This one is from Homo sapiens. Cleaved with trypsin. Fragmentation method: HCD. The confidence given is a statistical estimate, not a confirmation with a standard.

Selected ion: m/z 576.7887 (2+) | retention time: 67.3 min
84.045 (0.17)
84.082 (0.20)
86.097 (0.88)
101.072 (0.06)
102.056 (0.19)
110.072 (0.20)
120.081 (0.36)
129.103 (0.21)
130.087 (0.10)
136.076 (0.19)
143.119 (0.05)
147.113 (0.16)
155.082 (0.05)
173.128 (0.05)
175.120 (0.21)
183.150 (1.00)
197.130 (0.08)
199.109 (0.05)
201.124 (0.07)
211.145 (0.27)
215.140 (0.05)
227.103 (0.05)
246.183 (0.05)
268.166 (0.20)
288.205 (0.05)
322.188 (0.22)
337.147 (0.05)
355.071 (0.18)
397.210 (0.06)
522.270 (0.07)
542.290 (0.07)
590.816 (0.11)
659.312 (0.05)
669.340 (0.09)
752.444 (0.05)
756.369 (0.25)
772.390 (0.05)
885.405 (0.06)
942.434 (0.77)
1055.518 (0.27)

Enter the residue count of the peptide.
It has 10 residues.

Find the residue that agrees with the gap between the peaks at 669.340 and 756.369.
The gap amounts to 87.029; the matching residue is serine (S) at residue mass 87.032.

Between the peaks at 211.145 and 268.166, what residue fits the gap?
They sit 57.021 apart, and that matches glycine (G) (residue mass 57.021).

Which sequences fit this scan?
PLGESFAEFR, probability 99%

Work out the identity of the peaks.
175.120 = y1 | 322.188 = y2 | 522.270 = y4 | 669.340 = y5 | 756.369 = y6 | 885.405 = y7 | 942.434 = y8 | 1055.518 = y9 | 211.145 = b2 | 268.166 = b3 | 397.210 = b4 | 183.150 = a2 | 84.045 = imm E-H2O | 86.097 = imm L/I | 102.056 = imm E | 120.081 = imm F

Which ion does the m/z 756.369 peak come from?
m/z 756.369 represents y6, namely the last 6 residues (SFAEFR), charge 1+.